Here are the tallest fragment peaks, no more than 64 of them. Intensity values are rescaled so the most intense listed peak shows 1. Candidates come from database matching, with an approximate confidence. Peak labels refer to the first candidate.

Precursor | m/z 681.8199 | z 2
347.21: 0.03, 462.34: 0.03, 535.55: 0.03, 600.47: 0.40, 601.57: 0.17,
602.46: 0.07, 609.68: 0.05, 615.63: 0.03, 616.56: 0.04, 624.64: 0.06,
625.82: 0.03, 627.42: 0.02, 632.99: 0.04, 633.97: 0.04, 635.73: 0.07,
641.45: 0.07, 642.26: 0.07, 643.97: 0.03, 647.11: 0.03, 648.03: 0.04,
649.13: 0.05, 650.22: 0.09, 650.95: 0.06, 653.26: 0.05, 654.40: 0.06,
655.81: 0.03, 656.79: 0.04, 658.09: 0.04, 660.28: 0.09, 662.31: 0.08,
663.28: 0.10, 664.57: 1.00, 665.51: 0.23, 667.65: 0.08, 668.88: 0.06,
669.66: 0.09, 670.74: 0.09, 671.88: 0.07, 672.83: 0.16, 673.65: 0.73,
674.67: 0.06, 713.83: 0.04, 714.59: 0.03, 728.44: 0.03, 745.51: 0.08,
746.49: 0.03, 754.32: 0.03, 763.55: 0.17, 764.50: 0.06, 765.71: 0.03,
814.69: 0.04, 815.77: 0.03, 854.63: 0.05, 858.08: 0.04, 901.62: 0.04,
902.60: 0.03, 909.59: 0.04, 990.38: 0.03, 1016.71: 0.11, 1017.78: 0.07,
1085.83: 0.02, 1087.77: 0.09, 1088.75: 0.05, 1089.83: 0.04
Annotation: y5 = 600.47 | y7 = 814.69 | y8 = 901.62 | y9 = 1016.71 | y10 = 1087.77 | b3 = 347.21 | b4 = 462.34 | b6 = 650.22 | b7 = 763.55 | b7-H2O = 745.51 | prec-H2O^2+ = 672.83 | y5 iso1 = 601.57 | b7 iso1 = 764.50 | y7 iso1 = 815.77 | y8 iso1 = 902.60 | y9 iso1 = 1017.78 | y10 iso1 = 1088.75
Proposed peptide: M[+15.9949]QADSTLPEAQR (99%)
PTMs: oxidation on M1 | Monoisotopic mass: 1361.6245 Da | Share of listed intensity explained: 29% | Precursor neutral mass: 1361.625 Da | Order not fixed by the main ion series: M1-Q2, P8-R12

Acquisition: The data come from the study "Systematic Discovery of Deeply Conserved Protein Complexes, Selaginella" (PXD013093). The origin of the sample is Selaginella moellendorffii. Experimental condition: run type: fraction series; material: green tissue; extract: native protein extract, size exclusion chromatography; fraction: SEC fraction 12. Proteolysis: trypsin. Spectra from Orbitrap Fusion Lumos. Fragments were measured at unit resolution, so match them within 0.5 m/z.